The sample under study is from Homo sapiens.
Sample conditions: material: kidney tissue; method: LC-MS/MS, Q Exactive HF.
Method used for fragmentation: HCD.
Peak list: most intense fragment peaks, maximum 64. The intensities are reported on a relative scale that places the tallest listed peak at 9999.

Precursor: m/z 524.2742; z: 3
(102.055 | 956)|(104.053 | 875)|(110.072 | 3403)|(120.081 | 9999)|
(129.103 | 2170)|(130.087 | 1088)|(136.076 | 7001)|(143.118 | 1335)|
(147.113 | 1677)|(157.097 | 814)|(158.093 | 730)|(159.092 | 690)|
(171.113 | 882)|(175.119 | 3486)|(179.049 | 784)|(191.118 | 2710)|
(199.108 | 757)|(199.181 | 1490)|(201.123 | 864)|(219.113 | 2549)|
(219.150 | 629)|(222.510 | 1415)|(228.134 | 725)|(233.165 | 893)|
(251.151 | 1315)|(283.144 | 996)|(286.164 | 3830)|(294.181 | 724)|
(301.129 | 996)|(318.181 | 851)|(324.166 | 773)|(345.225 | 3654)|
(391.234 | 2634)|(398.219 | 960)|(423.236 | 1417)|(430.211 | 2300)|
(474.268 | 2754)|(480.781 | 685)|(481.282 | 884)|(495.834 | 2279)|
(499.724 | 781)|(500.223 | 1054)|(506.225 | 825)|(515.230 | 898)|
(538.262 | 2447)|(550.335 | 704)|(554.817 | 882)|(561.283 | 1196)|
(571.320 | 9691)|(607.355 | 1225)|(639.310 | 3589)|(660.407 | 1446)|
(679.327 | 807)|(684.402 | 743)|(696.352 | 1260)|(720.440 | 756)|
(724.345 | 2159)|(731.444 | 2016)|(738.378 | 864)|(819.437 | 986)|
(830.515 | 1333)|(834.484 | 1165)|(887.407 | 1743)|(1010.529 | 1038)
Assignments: y1 = 175.119, y3 = 345.225, y4 = 474.268, y5 = 571.320, y5 2+ = 286.164, y6 = 684.402, y8 = 1010.529, b4 = 561.283, b5 = 724.345, b6 = 887.407, y1-NH3 = 158.093, a2 = 283.144, a5 = 696.352, internal GL-CO = 143.118, internal GL = 171.113, internal IH = 251.151, internal HY = 301.129, internal FIH = 398.219, imm E = 102.055, imm H = 110.072, imm F = 120.081, imm Y = 136.076
Candidates: {"YFIHYYLPEGLR": 0.99}
Molecular formula: C78H107N17O18 | Intensity explained: 52% | Order not fixed by the main ion series: Y1-H4, G10-L11